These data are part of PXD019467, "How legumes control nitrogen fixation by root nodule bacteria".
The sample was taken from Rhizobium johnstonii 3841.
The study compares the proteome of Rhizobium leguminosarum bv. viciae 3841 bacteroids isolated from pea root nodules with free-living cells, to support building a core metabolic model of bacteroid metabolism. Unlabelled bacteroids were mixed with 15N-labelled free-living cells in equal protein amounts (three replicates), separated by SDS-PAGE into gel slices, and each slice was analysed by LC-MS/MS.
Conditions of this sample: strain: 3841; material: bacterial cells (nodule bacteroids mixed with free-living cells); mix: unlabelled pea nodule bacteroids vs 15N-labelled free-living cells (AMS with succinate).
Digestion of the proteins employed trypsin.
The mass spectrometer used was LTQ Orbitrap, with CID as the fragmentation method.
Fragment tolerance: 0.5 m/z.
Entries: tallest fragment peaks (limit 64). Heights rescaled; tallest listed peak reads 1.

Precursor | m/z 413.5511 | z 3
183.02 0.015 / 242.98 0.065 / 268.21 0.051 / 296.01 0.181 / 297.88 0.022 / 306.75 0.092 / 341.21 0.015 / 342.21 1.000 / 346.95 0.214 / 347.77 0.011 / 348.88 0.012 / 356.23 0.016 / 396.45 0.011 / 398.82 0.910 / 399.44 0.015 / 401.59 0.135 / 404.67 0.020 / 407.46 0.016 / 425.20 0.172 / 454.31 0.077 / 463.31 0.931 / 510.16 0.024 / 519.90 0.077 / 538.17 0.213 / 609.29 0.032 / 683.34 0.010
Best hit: EAIELAQHAEK
Assignment confidence: near certain
PTMs: none
Chemical formula: C53H87N15O19
Mass error: +1.0 ppm
Explained intensity: 87%
Cleavages seen: 6 of 10
Observed mass: 1237.631 Da
Assigned peaks:
- 242.98: y(4) 2+
- 296.01: b(3)-H2O
- 297.88: y(5)-H2O 2+
- 306.75: y(5) 2+
- 342.21: y(6) 2+
- 346.95: y(3) or y(9) 3+
- 398.82: y(7) 2+
- 425.20: b(4)-H2O
- 454.31: y(8)-H2O 2+
- 463.31: y(8) 2+
- 519.90: y(9) 2+
- 609.29: b(6)-H2O
- 683.34: y(6)